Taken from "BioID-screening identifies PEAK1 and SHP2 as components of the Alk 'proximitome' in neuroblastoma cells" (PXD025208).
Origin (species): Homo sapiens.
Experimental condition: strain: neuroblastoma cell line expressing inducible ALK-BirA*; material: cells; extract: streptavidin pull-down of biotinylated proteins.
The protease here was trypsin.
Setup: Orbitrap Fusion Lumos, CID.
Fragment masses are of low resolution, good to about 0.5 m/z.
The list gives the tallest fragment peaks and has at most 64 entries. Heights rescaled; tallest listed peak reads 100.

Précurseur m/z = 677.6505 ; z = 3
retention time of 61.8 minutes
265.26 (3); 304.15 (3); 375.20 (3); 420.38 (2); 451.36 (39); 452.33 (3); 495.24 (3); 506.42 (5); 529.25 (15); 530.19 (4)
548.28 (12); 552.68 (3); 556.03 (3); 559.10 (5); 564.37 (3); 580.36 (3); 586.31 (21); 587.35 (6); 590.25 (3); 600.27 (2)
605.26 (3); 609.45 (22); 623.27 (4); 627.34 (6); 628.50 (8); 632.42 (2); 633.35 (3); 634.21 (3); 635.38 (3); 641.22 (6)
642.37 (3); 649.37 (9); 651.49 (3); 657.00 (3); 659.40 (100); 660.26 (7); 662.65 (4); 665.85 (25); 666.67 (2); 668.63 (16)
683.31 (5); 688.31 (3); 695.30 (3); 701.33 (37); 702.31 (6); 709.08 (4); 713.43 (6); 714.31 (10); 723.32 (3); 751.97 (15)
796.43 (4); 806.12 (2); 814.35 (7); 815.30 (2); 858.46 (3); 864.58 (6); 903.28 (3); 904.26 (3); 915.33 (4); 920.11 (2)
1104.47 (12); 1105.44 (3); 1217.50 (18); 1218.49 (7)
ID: IPSEEASQM(+15.99)DLLDGPGAER
Reliability: 98%
Modifications: oxidation on M9
Elemental formula: C83H135N23O34S
Residues whose order the peaks leave open: I1-A6, Q8-M9, P15-G16, E18-R19
Explained peaks: {"304.15": "y2", "375.20": "y3", "495.24": "b9++", "529.25": "y5", "530.19": "y5 isotope", "552.68": "b10++", "586.31": "y6", "587.35": "y6 isotope", "609.45": "b11++", "627.34": "b6", "659.40": "y12++", "665.85": "b12++", "683.31": "y7-H2O", "701.33": "y7", "702.31": "y7 isotope", "714.31": "b7", "723.32": "b13++", "751.97": "b14++", "796.43": "y8-H2O", "814.35": "y8", "815.30": "y8 isotope", "1104.47": "b10", "1105.44": "b10 isotope", "1217.50": "b11", "1218.49": "b11 isotope"}